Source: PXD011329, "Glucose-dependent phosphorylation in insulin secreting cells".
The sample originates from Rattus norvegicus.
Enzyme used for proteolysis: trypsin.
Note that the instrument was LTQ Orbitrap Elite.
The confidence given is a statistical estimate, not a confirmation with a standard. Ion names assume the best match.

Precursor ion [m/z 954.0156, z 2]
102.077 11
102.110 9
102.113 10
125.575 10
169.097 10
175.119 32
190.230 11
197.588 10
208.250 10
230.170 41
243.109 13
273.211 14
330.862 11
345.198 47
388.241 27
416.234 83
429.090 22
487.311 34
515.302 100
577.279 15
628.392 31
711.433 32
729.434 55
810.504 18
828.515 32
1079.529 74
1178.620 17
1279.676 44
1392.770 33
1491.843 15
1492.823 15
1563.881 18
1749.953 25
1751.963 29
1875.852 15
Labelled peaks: [(169.10, "int(PA)"), (175.12, "y1"), (230.17, "cleaved tag"), (243.11, "int(NQ)"), (345.20, "b1"), (388.24, "a2"), (416.23, "b2"), (487.31, "a3"), (515.30, "b3"), (577.28, "int(PAFFN)"), (628.39, "b4"), (729.43, "b5"), (1079.53, "y9")]
Proposed sequence: (+229.16)-DAVITVPAFFNQAER [0.99]
Chemical formula: C84[13C]4H136N21[15N]O25 | Explained intensity: 58% | Backbone bonds with an ion: 7 of 14 | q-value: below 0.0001 | From protein: Hypoxia up-regulated protein 1 (Hyou1, Q63617) | Taxon: Rattus norvegicus | Measured neutral mass: 1906.017 Da | Order taken from the database: P7-E14